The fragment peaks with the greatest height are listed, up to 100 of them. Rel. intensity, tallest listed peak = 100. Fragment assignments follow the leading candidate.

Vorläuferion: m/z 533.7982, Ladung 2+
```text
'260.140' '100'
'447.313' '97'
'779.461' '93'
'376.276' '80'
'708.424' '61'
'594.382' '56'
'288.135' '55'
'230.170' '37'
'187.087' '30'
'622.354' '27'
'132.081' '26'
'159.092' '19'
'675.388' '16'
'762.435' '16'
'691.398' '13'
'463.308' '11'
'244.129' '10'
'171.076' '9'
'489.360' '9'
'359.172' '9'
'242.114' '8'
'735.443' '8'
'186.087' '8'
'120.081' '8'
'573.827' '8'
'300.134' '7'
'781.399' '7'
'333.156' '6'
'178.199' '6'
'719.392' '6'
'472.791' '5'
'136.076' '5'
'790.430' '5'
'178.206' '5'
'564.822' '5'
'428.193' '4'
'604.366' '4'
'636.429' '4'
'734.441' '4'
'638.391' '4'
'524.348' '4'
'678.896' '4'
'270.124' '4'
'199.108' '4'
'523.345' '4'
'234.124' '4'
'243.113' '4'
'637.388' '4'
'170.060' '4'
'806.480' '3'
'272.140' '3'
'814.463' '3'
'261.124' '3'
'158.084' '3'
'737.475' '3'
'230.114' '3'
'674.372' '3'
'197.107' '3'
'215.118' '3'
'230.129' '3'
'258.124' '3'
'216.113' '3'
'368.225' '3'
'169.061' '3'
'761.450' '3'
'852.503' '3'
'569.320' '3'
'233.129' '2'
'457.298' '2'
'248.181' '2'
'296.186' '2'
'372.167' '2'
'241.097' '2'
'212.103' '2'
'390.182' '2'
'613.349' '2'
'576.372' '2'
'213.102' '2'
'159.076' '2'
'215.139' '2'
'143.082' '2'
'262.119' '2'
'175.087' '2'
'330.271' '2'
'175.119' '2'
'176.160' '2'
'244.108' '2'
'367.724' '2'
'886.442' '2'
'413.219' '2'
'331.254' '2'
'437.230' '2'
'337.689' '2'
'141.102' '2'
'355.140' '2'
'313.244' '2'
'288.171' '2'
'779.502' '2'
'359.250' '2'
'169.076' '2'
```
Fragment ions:
- 376.276: y1
- 447.313: y2
- 594.382: y3
- 708.424: y4
- 779.461: y5
- 288.135: b2
- 359.172: b3
- 359.250: y1-17
- 576.372: y3-18
- 691.398: y4-17
- 762.435: y5-17
- 270.124: b2-18
- 260.140: a2
- 186.087: int AN
- 230.129: int WA-28
- 234.124: int NF-28
- 258.124: int WA
- 262.119: int NF
- 333.156: int ANF
- 372.167: int WAN
- 120.081: imm. F
- 159.092: imm. W
- 230.170: cleaved tag
Best candidate: TWANFAK[TMT6plex] (probable)
Modifications: a TMT 6/10/11-plex tag on K7 | Formula: C48[13C]4H76N11[15N]O12 | From protein: Cholinesterase (Bche, Q03311) | Protein's organism: Mus musculus

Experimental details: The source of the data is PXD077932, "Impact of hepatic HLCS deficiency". Taxonomy: Mus musculus. Recorded for this sample: run type: fraction series; material: liver; genotype: Hlcs floxed; time: 24 h fasted; tmt mix: eGFP-injected control and iCre-injected Hlcs liver knockout; fraction: 3. The peptides come from proteins digested with trypsin. How were the spectra acquired? On Orbitrap Fusion Lumos, using HCD.